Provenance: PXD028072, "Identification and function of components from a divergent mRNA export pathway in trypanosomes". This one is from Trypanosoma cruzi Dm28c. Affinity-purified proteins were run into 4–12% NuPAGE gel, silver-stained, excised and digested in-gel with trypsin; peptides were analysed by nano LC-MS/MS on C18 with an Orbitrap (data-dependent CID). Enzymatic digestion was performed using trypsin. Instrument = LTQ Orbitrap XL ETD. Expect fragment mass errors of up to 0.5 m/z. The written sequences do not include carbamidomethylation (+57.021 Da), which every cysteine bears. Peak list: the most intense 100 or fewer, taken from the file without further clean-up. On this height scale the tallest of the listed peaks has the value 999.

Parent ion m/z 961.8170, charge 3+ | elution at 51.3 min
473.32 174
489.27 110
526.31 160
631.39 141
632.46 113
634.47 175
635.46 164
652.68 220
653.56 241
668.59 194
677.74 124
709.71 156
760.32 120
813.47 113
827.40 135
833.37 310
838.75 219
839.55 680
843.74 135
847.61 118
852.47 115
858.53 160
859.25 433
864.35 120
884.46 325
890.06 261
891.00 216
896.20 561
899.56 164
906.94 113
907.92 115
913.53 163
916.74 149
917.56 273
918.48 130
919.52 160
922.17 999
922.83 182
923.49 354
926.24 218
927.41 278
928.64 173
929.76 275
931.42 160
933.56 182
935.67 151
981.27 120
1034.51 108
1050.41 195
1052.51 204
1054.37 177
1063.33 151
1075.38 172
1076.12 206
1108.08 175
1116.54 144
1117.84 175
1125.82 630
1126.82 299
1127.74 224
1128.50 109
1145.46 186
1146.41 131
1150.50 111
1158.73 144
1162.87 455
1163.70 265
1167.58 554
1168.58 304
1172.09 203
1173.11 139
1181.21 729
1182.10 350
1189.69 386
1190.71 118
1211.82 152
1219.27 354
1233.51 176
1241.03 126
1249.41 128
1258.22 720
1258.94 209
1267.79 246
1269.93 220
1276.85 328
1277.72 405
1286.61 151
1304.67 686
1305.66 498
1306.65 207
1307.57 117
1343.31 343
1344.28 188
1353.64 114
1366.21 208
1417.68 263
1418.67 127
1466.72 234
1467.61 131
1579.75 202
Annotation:
631.39,y6
634.47,b6
760.32,y7
859.25,b16 2+
896.20,y24 3+
916.74,b17 2+
917.56,y16 2+
923.49,y8
933.56,b9-H2O
981.27,b18 2+
1034.51,y9-H2O
1052.51,y9
1075.38,y19 2+
1125.82,y20 2+
1150.50,y10-NH3
1162.87,b21 2+
1167.58,y10
1168.58,y10 isotope
1189.69,y21 2+
1219.27,b22 2+
1258.22,y22 2+
1276.85,b23 2+
1286.61,y11-H2O
1304.67,y11
1305.66,y11 isotope
1343.31,y24 2+
1353.64,b13
1417.68,y12
1418.67,y12 isotope
1466.72,b14
1467.61,b14 isotope
1579.75,b15
Proposed sequence: VVGLHQTTDVSSEIIHDEYEAIDGKK - 0.99
Mods: none | Monoisotopic mass: 2882.4298 Da | Precursor mass error: -0.2 ppm | Explained intensity: 40% | Bonds covered: 17 of 25 | Observed mass: 2882.429 Da | Stretches of unproven order: G3-L4, T8-V10, S11-E13, G24-K26